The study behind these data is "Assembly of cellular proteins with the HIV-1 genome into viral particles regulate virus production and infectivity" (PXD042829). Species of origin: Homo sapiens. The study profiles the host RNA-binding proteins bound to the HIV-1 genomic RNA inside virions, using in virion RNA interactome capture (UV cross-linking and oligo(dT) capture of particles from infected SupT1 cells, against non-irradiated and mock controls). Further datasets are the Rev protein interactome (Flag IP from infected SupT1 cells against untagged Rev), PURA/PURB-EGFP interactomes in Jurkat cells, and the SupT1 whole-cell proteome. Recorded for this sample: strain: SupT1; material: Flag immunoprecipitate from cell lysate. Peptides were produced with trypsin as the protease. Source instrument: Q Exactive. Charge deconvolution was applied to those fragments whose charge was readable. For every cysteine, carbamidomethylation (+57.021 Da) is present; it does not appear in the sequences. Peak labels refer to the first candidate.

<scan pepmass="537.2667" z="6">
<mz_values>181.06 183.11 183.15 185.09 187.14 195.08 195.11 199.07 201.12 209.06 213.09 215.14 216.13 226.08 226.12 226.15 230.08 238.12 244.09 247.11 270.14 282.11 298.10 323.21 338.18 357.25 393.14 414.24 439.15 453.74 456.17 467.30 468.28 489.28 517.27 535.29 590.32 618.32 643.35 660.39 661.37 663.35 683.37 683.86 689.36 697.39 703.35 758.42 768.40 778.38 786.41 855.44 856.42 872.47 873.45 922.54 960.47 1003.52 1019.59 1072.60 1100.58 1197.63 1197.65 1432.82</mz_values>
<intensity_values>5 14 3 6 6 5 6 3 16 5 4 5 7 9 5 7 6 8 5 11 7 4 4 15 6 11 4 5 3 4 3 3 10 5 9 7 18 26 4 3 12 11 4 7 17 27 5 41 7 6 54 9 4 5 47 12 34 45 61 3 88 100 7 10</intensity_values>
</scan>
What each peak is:
b2-H2O 183.11
b2 201.12
y3 357.25
y4-H2O 467.30
y4-NH3 468.28
y6 697.39
y8 922.54
y9 1019.59
y13 1432.82
Assignment: SLENETLNKEEDCHSPTSKPPKPDQPLK [60%]
Precursor neutral mass: 3217.557 Da